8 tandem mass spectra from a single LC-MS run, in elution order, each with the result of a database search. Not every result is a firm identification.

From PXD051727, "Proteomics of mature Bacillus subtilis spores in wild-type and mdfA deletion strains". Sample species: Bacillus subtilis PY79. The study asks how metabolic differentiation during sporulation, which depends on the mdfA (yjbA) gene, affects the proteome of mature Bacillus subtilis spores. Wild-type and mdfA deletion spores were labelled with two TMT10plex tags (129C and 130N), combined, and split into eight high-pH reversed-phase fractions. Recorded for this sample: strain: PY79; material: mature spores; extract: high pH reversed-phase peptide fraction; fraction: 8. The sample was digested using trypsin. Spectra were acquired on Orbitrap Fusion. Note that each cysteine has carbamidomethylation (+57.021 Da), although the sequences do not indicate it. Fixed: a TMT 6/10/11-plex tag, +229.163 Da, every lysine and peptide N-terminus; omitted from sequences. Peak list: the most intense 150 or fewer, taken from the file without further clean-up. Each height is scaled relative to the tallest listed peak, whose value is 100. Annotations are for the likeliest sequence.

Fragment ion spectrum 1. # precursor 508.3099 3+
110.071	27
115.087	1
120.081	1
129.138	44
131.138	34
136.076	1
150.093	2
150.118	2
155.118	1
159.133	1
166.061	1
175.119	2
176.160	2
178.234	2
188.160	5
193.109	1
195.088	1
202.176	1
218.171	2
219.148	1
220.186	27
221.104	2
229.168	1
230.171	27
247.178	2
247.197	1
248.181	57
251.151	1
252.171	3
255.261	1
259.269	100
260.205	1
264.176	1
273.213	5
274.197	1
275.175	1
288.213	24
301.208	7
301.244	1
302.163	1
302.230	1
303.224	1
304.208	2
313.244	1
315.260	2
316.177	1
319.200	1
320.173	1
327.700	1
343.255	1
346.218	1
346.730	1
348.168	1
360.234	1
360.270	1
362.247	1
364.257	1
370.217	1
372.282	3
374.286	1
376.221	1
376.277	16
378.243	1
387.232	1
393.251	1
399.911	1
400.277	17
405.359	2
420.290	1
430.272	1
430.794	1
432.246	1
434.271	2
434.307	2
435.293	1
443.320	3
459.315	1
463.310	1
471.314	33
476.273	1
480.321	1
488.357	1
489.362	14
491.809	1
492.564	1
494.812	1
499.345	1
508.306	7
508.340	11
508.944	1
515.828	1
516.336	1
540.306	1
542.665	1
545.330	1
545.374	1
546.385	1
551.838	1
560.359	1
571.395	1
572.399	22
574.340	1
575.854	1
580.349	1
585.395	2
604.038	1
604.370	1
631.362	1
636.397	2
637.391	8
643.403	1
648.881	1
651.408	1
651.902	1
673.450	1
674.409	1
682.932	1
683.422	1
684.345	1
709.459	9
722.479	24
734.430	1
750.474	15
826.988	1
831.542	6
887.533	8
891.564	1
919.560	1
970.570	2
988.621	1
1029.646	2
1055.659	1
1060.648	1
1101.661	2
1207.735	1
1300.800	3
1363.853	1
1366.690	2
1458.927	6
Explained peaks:
* 376.277 = y1
* 489.362 = y2
* 636.397 = y3
* 387.232 = y4++
* 301.208 = b1
* 400.277 = b2
* 471.314 = b3
* 637.391 = b5
* 750.474 = b6
* 887.533 = b7
* 572.399 = y3-CH4SO
* 709.459 = y4-CH4SO
* 891.564 = y6-CH4SO
* 988.621 = y7-CH4SO
* 970.570 = b8-CH4SO
* 273.213 = a1
* 372.282 = a2
* 443.320 = a3
* 722.479 = a6
* 302.163 = internal S[-18.0106]IH-H2O
* 320.173 = internal S[-18.0106]IH
* 110.071 = imm. H
* 230.171 = whole tag
* 129.138 = reporter
* 131.138 = reporter
Ranked matches:
* AVAPS[-18.0106]IHM[+15.9949]IK (probable)
Molecular formula: C64[13C]8H121N15[15N]2O16S | Error: -1.9 ppm | Precursor neutral mass: 1521.908 Da | Order taken from the database: P4-S5

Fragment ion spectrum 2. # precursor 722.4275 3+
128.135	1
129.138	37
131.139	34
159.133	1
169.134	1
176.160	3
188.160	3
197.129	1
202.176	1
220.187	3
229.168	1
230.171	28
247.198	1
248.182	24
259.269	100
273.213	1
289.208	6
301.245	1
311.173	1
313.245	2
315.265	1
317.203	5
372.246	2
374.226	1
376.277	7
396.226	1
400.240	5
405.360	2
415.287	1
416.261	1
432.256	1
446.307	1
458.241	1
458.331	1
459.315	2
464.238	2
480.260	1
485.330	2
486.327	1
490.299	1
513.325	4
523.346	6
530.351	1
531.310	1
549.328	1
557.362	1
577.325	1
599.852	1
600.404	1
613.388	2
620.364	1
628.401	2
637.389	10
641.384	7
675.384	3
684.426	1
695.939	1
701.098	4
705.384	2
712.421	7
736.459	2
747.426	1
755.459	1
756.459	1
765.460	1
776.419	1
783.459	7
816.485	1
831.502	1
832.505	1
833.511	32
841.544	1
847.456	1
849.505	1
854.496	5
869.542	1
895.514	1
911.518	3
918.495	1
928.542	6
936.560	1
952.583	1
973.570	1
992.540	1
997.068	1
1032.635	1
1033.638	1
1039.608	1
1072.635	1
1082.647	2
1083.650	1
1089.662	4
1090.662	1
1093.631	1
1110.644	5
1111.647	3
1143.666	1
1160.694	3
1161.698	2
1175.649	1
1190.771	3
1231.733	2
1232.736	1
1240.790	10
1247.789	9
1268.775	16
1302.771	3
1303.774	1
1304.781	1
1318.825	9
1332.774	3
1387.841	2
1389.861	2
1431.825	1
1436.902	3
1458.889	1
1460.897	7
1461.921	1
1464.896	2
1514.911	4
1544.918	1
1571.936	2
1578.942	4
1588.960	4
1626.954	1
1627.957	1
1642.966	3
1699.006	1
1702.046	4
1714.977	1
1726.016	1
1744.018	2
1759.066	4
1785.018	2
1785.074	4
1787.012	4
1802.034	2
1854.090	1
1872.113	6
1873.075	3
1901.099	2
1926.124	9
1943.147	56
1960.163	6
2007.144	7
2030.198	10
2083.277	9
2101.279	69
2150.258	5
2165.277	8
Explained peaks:
* 376.277 = y1
* 523.346 = y2
* 637.389 = y3
* 736.459 = y4
* 833.511 = y5
* 1190.771 = y6
* 1247.789 = y7
* 1318.825 = y8
* 1389.861 = y9
* 1460.897 = y10
* 1588.960 = y11
* 1702.046 = y12
* 317.203 = b1
* 464.238 = b2
* 577.325 = b3
* 705.384 = b4
* 776.419 = b5
* 847.456 = b6
* 918.495 = b7
* 1332.774 = b9
* 895.514 = b13++
* 620.364 = y3-NH3
* 816.485 = y5-NH3
* 1571.936 = y11-NH3
* 1785.074 = y13-CH4SO
* 400.240 = b2-CH4SO
* 513.325 = b3-CH4SO
* 641.384 = b4-CH4SO
* 712.421 = b5-CH4SO
* 783.459 = b6-CH4SO
* 854.496 = b7-CH4SO
* 911.518 = b8-CH4SO
* 1268.775 = b9-CH4SO
* 1464.896 = b11-CH4SO
* 1578.942 = b12-CH4SO
* 1726.016 = b13-CH4SO
* 289.208 = a1
* 549.328 = a3
* 1304.781 = a9
* 701.098 = parent-CH4SO+++
* 2165.277 = parent
* 230.171 = whole tag
* 128.135 = reporter
* 129.138 = reporter
* 131.139 = reporter
Ranked matches:
* SM[+15.9949]LQAAAGKPVNFK (confident)
Molecular formula: C89[13C]12H168N21[15N]3O25S | Error: -1.9 ppm | Precursor neutral mass: 2164.261 Da | Order taken from the database: none

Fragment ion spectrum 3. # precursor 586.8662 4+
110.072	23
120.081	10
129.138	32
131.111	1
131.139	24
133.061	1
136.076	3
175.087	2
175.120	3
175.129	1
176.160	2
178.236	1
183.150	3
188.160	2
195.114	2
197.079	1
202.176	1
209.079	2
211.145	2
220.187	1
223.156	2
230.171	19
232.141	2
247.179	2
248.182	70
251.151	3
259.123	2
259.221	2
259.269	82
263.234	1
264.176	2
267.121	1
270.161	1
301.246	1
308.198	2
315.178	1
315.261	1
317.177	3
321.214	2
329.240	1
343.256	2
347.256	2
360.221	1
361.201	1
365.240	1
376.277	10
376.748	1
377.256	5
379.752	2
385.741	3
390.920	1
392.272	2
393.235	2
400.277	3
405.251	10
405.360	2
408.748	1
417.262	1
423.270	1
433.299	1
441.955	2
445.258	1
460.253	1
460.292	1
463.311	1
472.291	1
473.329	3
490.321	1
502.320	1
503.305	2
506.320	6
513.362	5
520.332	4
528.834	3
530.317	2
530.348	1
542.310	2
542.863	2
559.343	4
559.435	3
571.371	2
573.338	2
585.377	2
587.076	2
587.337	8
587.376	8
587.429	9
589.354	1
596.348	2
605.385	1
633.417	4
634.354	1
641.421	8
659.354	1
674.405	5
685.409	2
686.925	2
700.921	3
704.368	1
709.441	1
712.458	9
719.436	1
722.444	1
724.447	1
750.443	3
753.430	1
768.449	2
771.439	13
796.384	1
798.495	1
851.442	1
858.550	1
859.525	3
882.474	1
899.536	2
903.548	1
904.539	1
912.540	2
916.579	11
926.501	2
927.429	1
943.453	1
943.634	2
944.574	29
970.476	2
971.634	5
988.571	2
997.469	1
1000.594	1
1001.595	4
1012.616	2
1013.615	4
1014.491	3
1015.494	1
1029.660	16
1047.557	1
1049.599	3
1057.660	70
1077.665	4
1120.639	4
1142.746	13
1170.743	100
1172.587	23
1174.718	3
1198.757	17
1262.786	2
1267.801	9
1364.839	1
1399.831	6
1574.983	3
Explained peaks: nothing assigned
Ranked matches: unassigned
Precursor neutral mass: 2343.436 Da

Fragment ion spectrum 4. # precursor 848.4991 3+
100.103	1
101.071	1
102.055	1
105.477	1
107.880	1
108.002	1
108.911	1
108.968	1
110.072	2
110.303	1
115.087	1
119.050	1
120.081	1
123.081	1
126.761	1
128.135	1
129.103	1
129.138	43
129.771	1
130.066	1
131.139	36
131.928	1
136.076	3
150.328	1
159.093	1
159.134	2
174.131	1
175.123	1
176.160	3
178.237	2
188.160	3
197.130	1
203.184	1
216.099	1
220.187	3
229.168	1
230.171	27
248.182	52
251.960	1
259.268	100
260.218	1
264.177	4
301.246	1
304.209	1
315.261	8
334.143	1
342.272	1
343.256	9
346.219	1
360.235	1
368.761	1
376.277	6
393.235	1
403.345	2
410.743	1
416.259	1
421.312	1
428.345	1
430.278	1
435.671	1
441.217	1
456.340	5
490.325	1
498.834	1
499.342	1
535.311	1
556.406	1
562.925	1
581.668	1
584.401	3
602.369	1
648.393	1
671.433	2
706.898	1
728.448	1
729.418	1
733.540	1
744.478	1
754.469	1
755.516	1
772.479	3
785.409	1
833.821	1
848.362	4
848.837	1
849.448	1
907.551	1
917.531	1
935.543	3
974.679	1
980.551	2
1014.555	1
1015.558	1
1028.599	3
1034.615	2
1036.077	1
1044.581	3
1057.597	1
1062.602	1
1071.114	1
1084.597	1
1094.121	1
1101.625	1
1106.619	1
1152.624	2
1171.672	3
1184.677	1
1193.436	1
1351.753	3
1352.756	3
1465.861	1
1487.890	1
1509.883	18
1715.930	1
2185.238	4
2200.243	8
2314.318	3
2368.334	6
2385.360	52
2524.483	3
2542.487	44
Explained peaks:
* 376.277 = y1
* 733.540 = y2
* 974.679 = y4
* 1509.883 = y8
* 980.551 = y12++
* 1044.581 = y13++
* 343.256 = b1
* 456.340 = b2
* 584.401 = b3
* 671.433 = b4
* 772.479 = b5
* 935.543 = b6
* 1034.615 = b7
* 1036.077 = y13-NH3++
* 754.469 = b5-H2O
* 917.531 = b6-H2O
* 315.261 = a1
* 428.345 = a2
* 556.406 = a3
* 907.551 = a6
* 101.071 = imm. Q
* 136.076 = imm. Y
* 159.093 = imm. W
* 230.171 = whole tag
* 128.135 = reporter
* 129.138 = reporter
* 131.139 = reporter
Ranked matches:
* LLQSTYVPWTEQLKK, carrying a sodium ion in place of a proton (+21.982 Da) at an undetermined site (probable)
Precursor neutral mass: 2542.475 Da

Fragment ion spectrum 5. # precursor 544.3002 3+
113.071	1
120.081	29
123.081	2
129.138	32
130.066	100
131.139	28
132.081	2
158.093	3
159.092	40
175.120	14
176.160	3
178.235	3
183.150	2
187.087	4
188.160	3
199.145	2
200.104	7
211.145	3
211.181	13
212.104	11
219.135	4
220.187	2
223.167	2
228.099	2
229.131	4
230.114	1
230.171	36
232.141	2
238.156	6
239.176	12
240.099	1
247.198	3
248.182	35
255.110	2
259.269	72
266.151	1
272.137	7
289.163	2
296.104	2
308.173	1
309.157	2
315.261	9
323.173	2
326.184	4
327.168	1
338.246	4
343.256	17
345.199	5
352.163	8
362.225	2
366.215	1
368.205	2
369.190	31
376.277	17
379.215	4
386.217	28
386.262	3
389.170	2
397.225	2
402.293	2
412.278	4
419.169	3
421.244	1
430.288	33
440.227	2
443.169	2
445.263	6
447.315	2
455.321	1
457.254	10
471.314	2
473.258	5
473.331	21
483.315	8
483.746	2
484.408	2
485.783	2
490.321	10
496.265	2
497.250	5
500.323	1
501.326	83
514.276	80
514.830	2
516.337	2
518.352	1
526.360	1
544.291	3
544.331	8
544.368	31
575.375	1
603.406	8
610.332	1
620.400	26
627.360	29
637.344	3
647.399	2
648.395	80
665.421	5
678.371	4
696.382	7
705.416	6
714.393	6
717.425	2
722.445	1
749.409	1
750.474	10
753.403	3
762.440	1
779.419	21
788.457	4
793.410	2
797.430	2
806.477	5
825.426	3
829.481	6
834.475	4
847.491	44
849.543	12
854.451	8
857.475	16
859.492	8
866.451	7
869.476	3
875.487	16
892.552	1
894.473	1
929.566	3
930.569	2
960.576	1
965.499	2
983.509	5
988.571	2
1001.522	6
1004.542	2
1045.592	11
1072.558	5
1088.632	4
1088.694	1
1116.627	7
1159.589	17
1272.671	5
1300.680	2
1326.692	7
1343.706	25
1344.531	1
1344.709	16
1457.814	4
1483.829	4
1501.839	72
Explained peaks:
* 175.120 = y1
* 289.163 = y2
* 386.217 = y3
* 457.254 = y4
* 229.131 = y4++
* 514.276 = y5
* 627.360 = y6
* 696.382 = y7
* 797.430 = y8
* 983.509 = y9
* 343.256 = b1
* 430.288 = b2
* 501.326 = b3
* 648.395 = b4
* 834.475 = b5
* 1004.542 = b7
* 158.093 = y1-NH3
* 272.137 = y2-NH3
* 368.205 = y3-H2O
* 369.190 = y3-NH3
* 440.227 = y4-NH3
* 497.250 = y5-NH3
* 610.332 = y6-NH3
* 678.371 = y7-H2O
* 779.419 = y8-H2O
* 965.499 = y9-H2O
* 483.746 = y9-NH3++
* 412.278 = b2-H2O
* 483.315 = b3-H2O
* 315.261 = a1
* 402.293 = a2
* 473.331 = a3
* 620.400 = a4
* 806.477 = a5
* 212.104 = internal PN
* 120.081 = imm. F
* 159.092 = imm. W
* 230.171 = whole tag
* 129.138 = reporter
* 131.139 = reporter
Ranked matches:
* LSAFWTS[-18.0106]LGAPNR (possible)
* LSAFWT[-18.0106]SLGAPNR (unlikely)
Precursor neutral mass: 1629.879 Da

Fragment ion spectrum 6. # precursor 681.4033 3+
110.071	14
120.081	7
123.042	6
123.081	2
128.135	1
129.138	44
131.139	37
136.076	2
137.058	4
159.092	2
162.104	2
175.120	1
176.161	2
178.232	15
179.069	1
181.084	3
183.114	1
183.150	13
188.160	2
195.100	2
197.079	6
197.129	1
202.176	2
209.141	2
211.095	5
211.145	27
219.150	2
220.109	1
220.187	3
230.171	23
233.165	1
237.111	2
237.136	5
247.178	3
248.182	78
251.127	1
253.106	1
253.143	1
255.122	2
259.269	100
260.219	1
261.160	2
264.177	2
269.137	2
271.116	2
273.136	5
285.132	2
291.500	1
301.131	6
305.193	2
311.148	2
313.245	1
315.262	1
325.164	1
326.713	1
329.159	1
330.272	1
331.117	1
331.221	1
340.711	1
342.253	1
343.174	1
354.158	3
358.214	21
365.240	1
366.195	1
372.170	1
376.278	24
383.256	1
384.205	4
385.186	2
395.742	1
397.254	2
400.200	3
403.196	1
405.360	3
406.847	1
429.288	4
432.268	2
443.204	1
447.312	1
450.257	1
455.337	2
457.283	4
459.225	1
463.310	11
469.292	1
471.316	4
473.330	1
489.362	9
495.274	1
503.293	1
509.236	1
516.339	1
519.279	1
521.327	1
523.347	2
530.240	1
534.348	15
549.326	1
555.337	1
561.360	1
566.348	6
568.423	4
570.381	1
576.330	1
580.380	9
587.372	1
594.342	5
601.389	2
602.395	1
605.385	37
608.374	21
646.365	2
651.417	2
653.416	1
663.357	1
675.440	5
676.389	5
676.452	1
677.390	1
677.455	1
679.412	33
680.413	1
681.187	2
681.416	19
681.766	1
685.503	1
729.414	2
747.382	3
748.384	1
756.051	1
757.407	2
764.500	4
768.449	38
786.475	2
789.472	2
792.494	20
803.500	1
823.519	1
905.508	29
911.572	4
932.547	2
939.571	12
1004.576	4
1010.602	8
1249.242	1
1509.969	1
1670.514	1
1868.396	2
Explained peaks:
* 376.278 = y1
* 489.362 = y2
* 675.440 = y3
* 803.500 = y4
* 932.547 = y5
* 471.316 = b2
* 608.374 = b3
* 679.412 = b4
* 792.494 = b5
* 939.571 = b6
* 1010.602 = b7
* 555.337 = b8++
* 786.475 = y4-NH3
* 580.380 = a3
* 651.417 = a4
* 764.500 = a5
* 911.572 = a6
* 110.071 = imm. H
* 120.081 = imm. F
* 159.092 = imm. W
* 230.171 = whole tag
* 128.135 = reporter
* 129.138 = reporter
* 131.139 = reporter
* 680.413 = b4 iso1
Ranked matches:
* QLHALFAVEQWLK isolated at M+1 (confident)
Molecular formula: C92[13C]8H155N21[15N]2O22 | Precursor neutral mass: 2041.188 Da (M+1 peak) | Order taken from the database: Q1-L2

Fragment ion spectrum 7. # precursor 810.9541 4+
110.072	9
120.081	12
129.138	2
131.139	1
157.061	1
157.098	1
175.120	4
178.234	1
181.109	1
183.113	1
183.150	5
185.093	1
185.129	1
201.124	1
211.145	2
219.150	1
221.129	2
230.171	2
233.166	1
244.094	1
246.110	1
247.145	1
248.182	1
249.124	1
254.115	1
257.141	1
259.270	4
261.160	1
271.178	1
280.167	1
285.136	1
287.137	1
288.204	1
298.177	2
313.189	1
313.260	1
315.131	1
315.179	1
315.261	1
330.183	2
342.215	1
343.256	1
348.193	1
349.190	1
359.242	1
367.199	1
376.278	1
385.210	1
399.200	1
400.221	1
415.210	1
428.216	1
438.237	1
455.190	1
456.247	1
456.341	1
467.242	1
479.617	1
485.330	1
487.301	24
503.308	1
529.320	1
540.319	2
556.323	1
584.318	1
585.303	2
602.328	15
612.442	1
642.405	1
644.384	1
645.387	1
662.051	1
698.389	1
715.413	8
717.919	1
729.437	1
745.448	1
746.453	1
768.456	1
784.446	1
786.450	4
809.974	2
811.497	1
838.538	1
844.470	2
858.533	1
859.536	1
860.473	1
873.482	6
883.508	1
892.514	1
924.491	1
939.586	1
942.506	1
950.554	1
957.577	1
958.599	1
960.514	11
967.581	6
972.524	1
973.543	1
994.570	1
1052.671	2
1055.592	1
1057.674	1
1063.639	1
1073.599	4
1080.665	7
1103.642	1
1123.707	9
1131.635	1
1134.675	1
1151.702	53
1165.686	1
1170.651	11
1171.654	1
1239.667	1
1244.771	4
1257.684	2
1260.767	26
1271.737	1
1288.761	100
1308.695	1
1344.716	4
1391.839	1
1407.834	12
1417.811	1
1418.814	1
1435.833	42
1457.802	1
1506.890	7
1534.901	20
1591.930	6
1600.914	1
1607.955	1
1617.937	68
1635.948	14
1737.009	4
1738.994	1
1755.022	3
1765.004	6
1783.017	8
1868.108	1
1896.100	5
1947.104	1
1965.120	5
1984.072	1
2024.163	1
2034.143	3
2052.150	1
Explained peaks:
* 175.120 = y1
* 288.204 = y2
* 359.242 = y3
* 487.301 = y5
* 602.328 = y6
* 715.413 = y7
* 786.450 = y8
* 873.482 = y9
* 960.514 = y10
* 1073.599 = y11
* 1170.651 = y12
* 1257.684 = y13
* 1344.716 = y14
* 1457.802 = y15
* 343.256 = b1
* 456.341 = b2
* 612.442 = b3
* 838.538 = b5
* 967.581 = b6
* 1080.665 = b7
* 1151.702 = b8
* 1288.761 = b9
* 1435.833 = b10
* 1534.901 = b11
* 1635.948 = b12
* 1783.017 = b13
* 1896.100 = b14
* 271.178 = y2-NH3
* 342.215 = y3-NH3
* 585.303 = y6-NH3
* 698.389 = y7-NH3
* 942.506 = y10-H2O
* 1055.592 = y11-H2O
* 1239.667 = y13-H2O
* 950.554 = b6-NH3
* 1063.639 = b7-NH3
* 1134.675 = b8-NH3
* 1271.737 = b9-NH3
* 1417.811 = b10-H2O
* 1418.814 = b10-NH3
* 1617.937 = b12-H2O
* 1765.004 = b13-H2O
* 1965.120 = b15-H2O
* 2052.150 = b16-H2O
* 315.261 = a1
* 939.586 = a6
* 1052.671 = a7
* 1123.707 = a8
* 1260.767 = a9
* 1407.834 = a10
* 1607.955 = a12
* 1755.022 = a13
* 1868.108 = a14
* 157.098 = internal SP-CO
* 183.113 = internal VT-H2O
* 183.150 = internal PL-CO
* 185.093 = internal SP
* 185.129 = internal IA
* 201.124 = internal VT
* 211.145 = internal PL
* 219.150 = internal FV-CO
* 221.129 = internal TF-CO
* 233.166 = internal FL-CO
* 244.094 = internal N[+0.9840]GA
* 246.110 = internal SSA
* 247.145 = internal FV
* 249.124 = internal TF
* 257.141 = internal HF-CO
* 261.160 = internal FL
* 280.167 = internal SPL-H2O
* 285.136 = internal HF
* 298.177 = internal SPL
* 313.189 = internal GAAL
* 315.131 = internal N[+0.9840]GAA
* 330.183 = internal FVT-H2O
* 348.193 = internal FVT
* 385.210 = internal LSSP
* 456.247 = internal PLSSA
* 110.072 = imm. H
* 120.081 = imm. F
* 230.171 = whole tag
* 129.138 = reporter
* 131.139 = reporter
* 1171.654 = y12 iso1
Ranked matches:
* LIRPEEIAHFVTFLSSPLSSAIN[+0.9840]GAALR isolated at M+1 (probable)
Molecular formula: C145[13C]4H240N37[15N]O42 | Precursor neutral mass: 3239.787 Da (M+1 peak) | Order taken from the database: P4-E5, G24-A25

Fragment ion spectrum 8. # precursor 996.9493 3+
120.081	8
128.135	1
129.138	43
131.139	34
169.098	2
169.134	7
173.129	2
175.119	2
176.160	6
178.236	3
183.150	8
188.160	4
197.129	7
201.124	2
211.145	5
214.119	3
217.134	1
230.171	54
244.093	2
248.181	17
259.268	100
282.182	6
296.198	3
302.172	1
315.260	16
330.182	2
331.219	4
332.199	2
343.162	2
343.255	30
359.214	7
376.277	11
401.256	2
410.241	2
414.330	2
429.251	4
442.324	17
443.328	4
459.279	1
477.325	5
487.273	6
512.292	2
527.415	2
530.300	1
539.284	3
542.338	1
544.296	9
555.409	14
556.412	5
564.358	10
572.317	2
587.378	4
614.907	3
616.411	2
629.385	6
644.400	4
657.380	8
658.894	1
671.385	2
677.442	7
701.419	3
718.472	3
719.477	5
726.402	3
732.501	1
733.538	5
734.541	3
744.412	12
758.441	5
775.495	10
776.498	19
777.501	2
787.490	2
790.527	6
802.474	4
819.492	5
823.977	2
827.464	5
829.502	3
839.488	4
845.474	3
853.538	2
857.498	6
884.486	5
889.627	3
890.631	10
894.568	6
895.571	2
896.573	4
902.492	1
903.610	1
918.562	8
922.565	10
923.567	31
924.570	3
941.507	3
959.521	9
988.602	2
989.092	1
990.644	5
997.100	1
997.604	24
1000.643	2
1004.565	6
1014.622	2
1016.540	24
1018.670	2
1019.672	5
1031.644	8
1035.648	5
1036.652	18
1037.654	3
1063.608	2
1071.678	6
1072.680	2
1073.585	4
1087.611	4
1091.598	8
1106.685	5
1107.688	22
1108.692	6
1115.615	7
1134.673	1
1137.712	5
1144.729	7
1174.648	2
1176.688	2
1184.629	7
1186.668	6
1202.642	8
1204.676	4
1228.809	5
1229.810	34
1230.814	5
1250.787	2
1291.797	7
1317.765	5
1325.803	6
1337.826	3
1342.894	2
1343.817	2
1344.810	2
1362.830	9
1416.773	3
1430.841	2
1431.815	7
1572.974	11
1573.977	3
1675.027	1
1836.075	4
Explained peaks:
* 376.277 = y1
* 733.538 = y2
* 889.627 = y4
* 1018.670 = y5
* 1228.809 = y7
* 614.907 = y7++
* 343.255 = b1
* 442.324 = b2
* 555.409 = b3
* 718.472 = b4
* 775.495 = b5
* 922.565 = b6
* 1035.648 = b7
* 1106.685 = b8
* 315.260 = a1
* 414.330 = a2
* 527.415 = a3
* 894.568 = a6
* 120.081 = imm. F
* 230.171 = whole tag
* 128.135 = reporter
* 129.138 = reporter
* 131.139 = reporter
* 443.328 = b2 iso1
* 556.412 = b3 iso1
* 719.477 = b4 iso1
* 734.541 = y2 iso1
* 776.498 = b5 iso1
* 777.501 = b5 iso2
* 890.631 = y4 iso1
* 895.571 = a6 iso1
* 896.573 = a6 iso2
* 923.567 = b6 iso1
* 924.570 = b6 iso2
* 1019.672 = y5 iso1
* 1036.652 = b7 iso1
* 1037.654 = b7 iso2
* 1107.688 = b8 iso1
* 1108.692 = b8 iso2
* 1229.810 = y7 iso1
* 1230.814 = y7 iso2
Ranked matches:
* LVIYGFLAPVVNELPIEGVKK isolated at M+3 (possible)
* LVIYGFLAPVVN[+0.9840]ELPIEGVKK isolated at M+2 (possible)
Precursor neutral mass: 2987.826 Da (M+3 peak)